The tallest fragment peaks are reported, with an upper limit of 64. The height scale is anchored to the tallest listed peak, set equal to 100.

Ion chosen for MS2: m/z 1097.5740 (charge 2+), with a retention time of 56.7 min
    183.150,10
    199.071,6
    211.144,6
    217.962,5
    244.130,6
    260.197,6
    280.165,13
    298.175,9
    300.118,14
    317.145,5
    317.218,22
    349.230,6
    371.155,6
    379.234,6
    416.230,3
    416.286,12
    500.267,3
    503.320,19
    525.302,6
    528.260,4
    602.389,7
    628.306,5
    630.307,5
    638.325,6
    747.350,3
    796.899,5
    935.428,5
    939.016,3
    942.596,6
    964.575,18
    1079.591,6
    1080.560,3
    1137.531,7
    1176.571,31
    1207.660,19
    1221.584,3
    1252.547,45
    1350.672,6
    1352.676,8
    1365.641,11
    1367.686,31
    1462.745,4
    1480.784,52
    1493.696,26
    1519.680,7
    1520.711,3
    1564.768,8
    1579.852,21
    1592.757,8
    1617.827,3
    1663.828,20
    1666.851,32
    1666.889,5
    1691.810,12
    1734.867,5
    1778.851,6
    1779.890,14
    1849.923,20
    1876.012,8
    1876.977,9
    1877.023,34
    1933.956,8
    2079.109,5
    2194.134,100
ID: DTTPLSVLC(+57.02)GADIQVVSVGIK and a sodium ion in place of a proton (+21.982 Da), position not fixed by the fragments [90%]
Protein: Collagen alpha-1(VI) chain (Col6a1, Q04857)
Protein's organism: Mus musculus
Observed mass: 2193.133 Da
Matched peaks: 260.197 (y2); 317.218 (y3); 416.286 (y4); 503.320 (y5); 602.389 (y6); 942.596 (y9); 1079.591 (y10); 1207.660 (y12); 1367.686 (y13); 1480.784 (y14); 1579.852 (y15); 1666.889 (y16); 1877.023 (y18); 939.016 (y18++); 2079.109 (y20); 528.260 (b5); 1252.547 (b12); 1365.641 (b13); 1493.696 (b14); 1592.757 (b15); 1691.810 (b16); 1778.851 (b17); 1350.672 (y13-NH3); 1462.745 (y14-H2O); 199.071 (b2-H2O); 300.118 (b3-H2O); 500.267 (a5); 1564.768 (a15); 1663.828 (a16); 2194.134 (parent); 183.150 (internal PL-CO); 211.144 (internal PL); 244.130 (internal SVG); 280.165 (internal PLS-H2O); 298.175 (internal PLS)

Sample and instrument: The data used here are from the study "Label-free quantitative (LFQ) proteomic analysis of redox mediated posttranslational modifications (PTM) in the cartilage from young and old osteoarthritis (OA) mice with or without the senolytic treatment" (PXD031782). The sample material stems from Mus musculus. Experimental condition: strain: C57BL/6; material: knee joint cartilage; health: osteoarthritis (anterior cruciate ligament transection). The proteins had been digested by trypsin. Source instrument: Q Exactive HF.